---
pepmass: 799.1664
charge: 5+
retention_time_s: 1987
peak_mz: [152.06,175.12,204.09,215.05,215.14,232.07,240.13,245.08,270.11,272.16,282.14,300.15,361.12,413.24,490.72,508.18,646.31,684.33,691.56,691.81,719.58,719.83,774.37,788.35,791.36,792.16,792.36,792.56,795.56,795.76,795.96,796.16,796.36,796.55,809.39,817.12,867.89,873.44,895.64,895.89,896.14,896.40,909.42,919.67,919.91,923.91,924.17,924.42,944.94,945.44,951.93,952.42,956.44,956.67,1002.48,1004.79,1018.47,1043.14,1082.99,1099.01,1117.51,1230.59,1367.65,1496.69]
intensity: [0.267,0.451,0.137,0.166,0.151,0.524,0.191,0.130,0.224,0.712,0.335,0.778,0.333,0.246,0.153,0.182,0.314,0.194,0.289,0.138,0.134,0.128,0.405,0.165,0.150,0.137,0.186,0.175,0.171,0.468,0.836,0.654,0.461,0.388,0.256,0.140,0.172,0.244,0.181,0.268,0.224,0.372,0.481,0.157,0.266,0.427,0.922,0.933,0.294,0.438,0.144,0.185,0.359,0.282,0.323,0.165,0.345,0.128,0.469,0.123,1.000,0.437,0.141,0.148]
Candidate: (+42.01)-KELNSNHDGADETSEKEQQEAIEHIDEVQNEIDR [highly likely]
Modified residues: acetylation on the N-terminus | Elemental formula: C162H255N49O69 | Theoretical neutral mass: 3990.7951 Da | Error: +0.1 ppm | Share of listed intensity explained: 43% | Bond coverage: 13 of 33 | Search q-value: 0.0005 | Precursor neutral mass: 3990.796 Da | Residues whose order the peaks leave open: K1-E2, N4-H7, G9-I22, N30-D33
Peak labels: 175.12 y1, 272.16 a2, 282.14 b2-H2O, 300.15 b2, 413.24 b3, 490.72 b8²⁺, 646.31 y5, 684.33 y11²⁺, 774.37 y6, 795.56 parent-H2O⁵⁺, 795.76 parent-NH3⁵⁺, 795.96 parent-NH3⁵⁺+i, 796.16 parent-NH3⁵⁺+2i, 796.36 parent-NH3⁵⁺+3i, 873.44 y7, 1002.48 y8, 1004.79 y26³⁺, 1043.14 y27³⁺, 1117.51 y9, 1230.59 y10, 1367.65 y11, 1496.69 y12

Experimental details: Protein digestion was performed with trypsin. Which fragmentation method? HCD.